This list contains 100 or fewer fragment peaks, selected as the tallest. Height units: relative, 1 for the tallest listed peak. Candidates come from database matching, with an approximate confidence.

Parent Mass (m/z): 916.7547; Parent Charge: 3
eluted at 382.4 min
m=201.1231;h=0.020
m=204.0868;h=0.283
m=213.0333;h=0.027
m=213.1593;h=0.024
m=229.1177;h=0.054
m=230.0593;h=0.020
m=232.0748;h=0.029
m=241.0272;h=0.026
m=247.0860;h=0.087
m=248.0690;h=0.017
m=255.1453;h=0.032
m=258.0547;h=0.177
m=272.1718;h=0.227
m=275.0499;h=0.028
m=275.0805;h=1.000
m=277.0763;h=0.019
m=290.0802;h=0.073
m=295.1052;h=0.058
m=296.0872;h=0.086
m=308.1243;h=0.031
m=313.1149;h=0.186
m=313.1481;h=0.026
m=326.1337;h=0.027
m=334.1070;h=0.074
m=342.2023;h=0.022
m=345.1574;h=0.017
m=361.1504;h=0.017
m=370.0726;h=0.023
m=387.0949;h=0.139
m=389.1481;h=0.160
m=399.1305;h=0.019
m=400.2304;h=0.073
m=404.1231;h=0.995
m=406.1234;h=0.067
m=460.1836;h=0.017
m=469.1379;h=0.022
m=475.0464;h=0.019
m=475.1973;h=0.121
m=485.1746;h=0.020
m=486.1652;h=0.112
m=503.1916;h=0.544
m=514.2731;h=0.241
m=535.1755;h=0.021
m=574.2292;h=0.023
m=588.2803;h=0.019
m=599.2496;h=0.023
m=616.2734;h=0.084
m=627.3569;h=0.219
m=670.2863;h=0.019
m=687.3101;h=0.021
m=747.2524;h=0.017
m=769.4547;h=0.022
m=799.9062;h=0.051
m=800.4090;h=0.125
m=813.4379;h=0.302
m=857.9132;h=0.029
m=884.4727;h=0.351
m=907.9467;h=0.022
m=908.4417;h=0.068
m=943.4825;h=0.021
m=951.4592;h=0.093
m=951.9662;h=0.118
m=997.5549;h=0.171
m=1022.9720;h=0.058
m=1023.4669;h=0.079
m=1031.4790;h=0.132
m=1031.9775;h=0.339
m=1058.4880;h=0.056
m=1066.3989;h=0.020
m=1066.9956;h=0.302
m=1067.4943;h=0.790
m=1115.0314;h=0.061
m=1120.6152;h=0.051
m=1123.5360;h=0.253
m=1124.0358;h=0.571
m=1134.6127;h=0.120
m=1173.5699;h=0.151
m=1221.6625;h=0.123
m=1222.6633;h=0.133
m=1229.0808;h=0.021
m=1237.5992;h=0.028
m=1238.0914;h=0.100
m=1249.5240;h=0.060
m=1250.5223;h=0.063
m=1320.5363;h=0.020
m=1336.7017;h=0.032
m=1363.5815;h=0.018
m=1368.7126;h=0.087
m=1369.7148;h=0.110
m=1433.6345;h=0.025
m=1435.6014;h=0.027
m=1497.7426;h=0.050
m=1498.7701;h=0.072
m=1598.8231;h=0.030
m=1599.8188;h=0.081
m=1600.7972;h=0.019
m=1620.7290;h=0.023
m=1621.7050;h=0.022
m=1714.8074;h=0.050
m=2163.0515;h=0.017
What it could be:
  NC(+57.02)EVIAC(+57.02)STDTEFSHLAWINQPR: 99%
PTMs: carbamidomethylation on C2 and carbamidomethylation on C7
Theoretical neutral mass: 2747.2432 Da
Cleavages seen: 19 of 22
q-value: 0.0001
From protein: thioredoxin-dependent peroxiredoxin (TRIADDRAFT_27372, B3S1P8)
Residues: 67-89
Stretches of unproven order: N1-C2, T9-D10, P22-R23
Explained peaks: 272.1718: y2, 400.2304: y3, 514.2731: y4, 627.3569: y5, 813.4379: y6, 884.4727: y7, 997.5549: y8, 1134.6127: y9, 1221.6625: y10, 1368.7126: y11, 1497.7426: y12, 1598.8231: y13, 799.9062: y13 2+, 907.9467: y15 2+, 951.4592: y16 2+, 1031.4790: y17 2+, 1066.9956: y18 2+, 1123.5360: y19 2+, 1237.5992: y21 2+, 275.0805: b2, 404.1231: b3, 503.1916: b4, 616.2734: b5, 687.3101: b6, 255.1453: y2-NH3, 1022.9720: y17-NH3 2+, 1058.4880: y18-NH3 2+, 1115.0314: y19-NH3 2+, 1229.0808: y21-NH3 2+, 258.0547: b2-NH3, 387.0949: b3-NH3, 485.1746: b4-H2O, 486.1652: b4-NH3, 599.2496: b5-NH3, 670.2863: b6-NH3, 247.0860: a2, 475.1973: a4, 588.2803: a5, 201.1231: internal EV-CO, 213.1593: internal VI, 229.1177: internal EV, 230.0593: internal C(+57.02)S-H2O, 232.0748: internal AC(+57.02), 248.0690: internal C(+57.02)S, 290.0802: internal C(+57.02)E, 342.2023: internal EVI, 345.1574: internal IAC(+57.02), 389.1481: internal C(+57.02)EV, 951.9662: y16 2+ isotope, 1023.4669: y17-NH3 2+ isotope, 1124.0358: y19 2+ isotope, 1222.6633: y10 isotope, 1369.7148: y11 isotope

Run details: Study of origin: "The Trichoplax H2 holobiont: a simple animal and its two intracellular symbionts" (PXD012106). This one is from Trichoplax sp. H2. The protein sample was treated with trypsin for digestion. Instrument = Q Exactive; fragmentation = HCD.